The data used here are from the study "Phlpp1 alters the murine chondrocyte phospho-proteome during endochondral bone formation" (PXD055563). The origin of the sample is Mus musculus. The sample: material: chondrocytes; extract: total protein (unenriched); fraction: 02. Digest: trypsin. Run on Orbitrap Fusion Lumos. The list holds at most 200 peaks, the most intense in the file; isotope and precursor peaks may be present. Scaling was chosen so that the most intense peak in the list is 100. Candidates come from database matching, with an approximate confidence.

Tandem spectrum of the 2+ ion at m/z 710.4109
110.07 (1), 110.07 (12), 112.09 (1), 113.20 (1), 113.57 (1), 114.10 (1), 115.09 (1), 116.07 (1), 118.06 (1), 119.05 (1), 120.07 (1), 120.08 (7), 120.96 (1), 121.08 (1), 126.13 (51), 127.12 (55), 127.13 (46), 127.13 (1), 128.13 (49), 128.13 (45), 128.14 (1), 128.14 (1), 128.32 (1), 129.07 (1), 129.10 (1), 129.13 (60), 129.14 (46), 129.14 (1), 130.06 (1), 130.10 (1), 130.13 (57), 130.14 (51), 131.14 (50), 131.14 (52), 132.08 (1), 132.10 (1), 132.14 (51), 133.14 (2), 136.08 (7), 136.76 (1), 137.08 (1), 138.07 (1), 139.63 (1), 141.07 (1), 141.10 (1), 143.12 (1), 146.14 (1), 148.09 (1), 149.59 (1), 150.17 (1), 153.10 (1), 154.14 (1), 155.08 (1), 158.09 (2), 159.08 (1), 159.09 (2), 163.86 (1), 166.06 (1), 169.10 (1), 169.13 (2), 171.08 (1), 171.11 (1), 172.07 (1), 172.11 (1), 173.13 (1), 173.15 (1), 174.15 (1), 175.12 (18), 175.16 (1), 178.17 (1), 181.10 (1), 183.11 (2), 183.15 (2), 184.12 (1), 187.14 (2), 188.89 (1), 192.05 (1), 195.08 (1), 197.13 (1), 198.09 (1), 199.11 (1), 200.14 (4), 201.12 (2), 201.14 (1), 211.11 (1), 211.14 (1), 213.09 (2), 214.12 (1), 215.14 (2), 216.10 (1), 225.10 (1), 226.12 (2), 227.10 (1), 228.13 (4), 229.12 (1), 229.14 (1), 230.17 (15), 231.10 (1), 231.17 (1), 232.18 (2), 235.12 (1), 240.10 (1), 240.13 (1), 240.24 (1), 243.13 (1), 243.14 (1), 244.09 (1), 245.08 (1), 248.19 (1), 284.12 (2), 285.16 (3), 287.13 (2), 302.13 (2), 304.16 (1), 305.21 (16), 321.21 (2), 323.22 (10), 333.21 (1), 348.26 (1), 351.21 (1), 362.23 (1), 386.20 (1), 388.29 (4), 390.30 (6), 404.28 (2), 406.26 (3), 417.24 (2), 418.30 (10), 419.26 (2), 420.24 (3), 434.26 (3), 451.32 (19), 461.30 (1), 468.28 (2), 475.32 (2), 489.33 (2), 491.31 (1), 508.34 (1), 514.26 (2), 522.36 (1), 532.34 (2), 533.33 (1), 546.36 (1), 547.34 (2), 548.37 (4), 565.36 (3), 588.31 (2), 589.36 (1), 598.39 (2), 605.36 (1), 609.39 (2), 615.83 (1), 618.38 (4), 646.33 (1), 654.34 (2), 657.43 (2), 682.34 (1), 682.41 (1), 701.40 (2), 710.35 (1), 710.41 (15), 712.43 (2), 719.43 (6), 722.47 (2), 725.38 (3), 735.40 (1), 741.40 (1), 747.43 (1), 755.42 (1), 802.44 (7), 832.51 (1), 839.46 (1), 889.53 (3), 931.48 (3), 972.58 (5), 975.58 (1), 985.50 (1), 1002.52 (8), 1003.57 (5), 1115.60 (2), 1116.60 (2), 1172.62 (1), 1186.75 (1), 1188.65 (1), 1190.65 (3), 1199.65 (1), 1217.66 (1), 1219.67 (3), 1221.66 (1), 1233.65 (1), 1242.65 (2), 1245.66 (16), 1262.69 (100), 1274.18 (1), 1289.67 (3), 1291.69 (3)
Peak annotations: [(175.12, "y1"), (304.16, "y2"), (417.24, "y3"), (588.31, "y5"), (701.40, "y6"), (802.44, "y7"), (931.48, "y8"), (1002.52, "y9"), (418.30, "b1"), (489.33, "b2"), (618.38, "b3"), (719.43, "b4"), (832.51, "b5"), (889.53, "b6"), (1003.57, "b7"), (158.09, "y1-17"), (287.13, "y2-17"), (514.26, "y4-17"), (985.50, "y9-17"), (390.30, "a1"), (975.58, "a7"), (710.41, "precursor^2+"), (284.12, "internal AET-18"), (285.16, "internal LGN"), (302.13, "internal AET"), (386.20, "internal TLGN"), (112.09, "Imm-R-17"), (305.21, "cleaved tag"), (126.13, "reporter"), (127.12, "reporter"), (127.13, "reporter"), (127.13, "reporter"), (128.13, "reporter"), (128.13, "reporter"), (128.14, "reporter"), (128.14, "reporter"), (129.13, "reporter"), (129.14, "reporter"), (129.14, "reporter"), (130.13, "reporter"), (130.14, "reporter"), (131.14, "reporter"), (131.14, "reporter"), (132.14, "reporter"), (133.14, "reporter")]
Plausible peptides:
  [TMTpro]-IAETLGNIER	99%
Mods: a TMTpro tag on the N-terminus
Calculated monoisotopic mass: 1418.8054 Da
Precursor error: +1.3 ppm
Cleavages seen: 9 of 9
Taxon: Mus musculus
Residues whose order the peaks leave open: none